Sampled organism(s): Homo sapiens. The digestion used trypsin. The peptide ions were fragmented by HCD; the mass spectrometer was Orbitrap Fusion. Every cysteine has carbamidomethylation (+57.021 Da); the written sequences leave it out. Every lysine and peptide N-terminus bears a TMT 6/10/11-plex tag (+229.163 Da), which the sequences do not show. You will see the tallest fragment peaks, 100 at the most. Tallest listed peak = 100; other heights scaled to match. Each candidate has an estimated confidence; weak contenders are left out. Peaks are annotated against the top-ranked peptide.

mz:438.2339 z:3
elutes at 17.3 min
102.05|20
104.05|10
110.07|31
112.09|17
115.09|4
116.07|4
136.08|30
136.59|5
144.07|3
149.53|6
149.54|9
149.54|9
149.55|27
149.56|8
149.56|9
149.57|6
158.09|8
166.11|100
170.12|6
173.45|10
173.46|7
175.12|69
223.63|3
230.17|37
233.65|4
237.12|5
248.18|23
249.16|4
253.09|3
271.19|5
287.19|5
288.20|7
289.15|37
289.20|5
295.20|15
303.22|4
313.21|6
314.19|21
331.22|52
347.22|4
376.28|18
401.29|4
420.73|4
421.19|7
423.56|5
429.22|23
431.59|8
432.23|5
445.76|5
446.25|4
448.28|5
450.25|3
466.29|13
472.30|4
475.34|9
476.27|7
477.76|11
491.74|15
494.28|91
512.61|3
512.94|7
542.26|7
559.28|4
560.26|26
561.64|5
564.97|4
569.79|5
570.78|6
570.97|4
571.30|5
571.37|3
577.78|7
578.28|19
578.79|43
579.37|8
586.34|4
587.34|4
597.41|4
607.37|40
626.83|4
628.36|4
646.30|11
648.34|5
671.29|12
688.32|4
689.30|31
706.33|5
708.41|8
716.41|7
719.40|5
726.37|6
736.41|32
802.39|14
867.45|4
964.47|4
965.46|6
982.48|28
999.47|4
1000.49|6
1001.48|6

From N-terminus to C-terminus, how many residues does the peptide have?
8 amino acid residues.

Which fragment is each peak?
- imm E, 102.05
- imm M, 104.05
- imm R-NH3, 112.09
- imm Y, 136.08
- y1-NH3+, 158.09
- y2++, 166.11
- y1+, 175.12
- y3++, 223.63
- intact tag, 230.17
- y4++, 289.15
- a1+, 303.22
- y2-H2O+, 313.21
- y2-NH3+, 314.19
- b1+, 331.22
- y3-NH3+, 429.22
- precursor-H2O+++, 432.23
- y3+, 446.25
- a2+, 466.29
- b2-H2O+, 476.27
- y7++, 491.74
- b2+, 494.28
- y4-H2O+, 559.28
- y4-NH3+, 560.26
- b7++, 569.79
- a3+, 579.37
- b3+, 607.37
- y5-H2O+, 688.32
- y5-NH3+, 689.30
- y5+, 706.33
- a4+, 708.41
- b4+, 736.41
- y6-NH3+, 802.39
- b5+, 867.45
- b6-H2O+, 964.47
- y7-NH3+, 965.46
- b6+, 982.48

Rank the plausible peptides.
1. TYLEMDRR [high]

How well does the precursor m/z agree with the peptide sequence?
Against the calculated m/z of 438.2342, the error is -0.7 ppm.